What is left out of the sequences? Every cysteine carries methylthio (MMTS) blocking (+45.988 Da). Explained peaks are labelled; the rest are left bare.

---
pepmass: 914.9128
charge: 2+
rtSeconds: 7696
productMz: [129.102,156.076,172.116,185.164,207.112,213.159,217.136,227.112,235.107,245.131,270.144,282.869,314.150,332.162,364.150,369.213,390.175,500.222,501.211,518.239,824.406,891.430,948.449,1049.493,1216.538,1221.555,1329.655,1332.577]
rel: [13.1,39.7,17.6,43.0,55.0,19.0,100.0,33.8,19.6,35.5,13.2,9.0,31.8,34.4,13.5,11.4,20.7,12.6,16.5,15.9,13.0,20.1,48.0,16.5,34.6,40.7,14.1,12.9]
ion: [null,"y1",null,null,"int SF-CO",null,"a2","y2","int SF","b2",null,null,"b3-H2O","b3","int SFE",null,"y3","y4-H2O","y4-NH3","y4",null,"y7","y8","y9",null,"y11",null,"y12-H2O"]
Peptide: MLSFEGDTGPYLQYAH, 99%
Mods: none
Chemical formula: C83H117N19O26S
Mass error: -1.5 ppm
Bonds covered: 10 of 15
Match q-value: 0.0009
Taxon: Saccharomyces cerevisiae
Order not shown by the fragments: M1-L2, F4-E5, G6-D7, P10-L12

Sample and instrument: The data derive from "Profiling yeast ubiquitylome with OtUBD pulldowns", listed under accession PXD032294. Species sampled: Saccharomyces cerevisiae. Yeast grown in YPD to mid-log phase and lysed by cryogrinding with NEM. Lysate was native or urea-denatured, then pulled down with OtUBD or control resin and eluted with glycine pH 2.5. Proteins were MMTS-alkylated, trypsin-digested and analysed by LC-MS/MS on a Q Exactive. Experimental condition: material: whole cell lysate, affinity pulldown eluate; medium: YPD; time: mid-exponential phase. Proteolytic enzyme: trypsin. The instrument used was Q Exactive.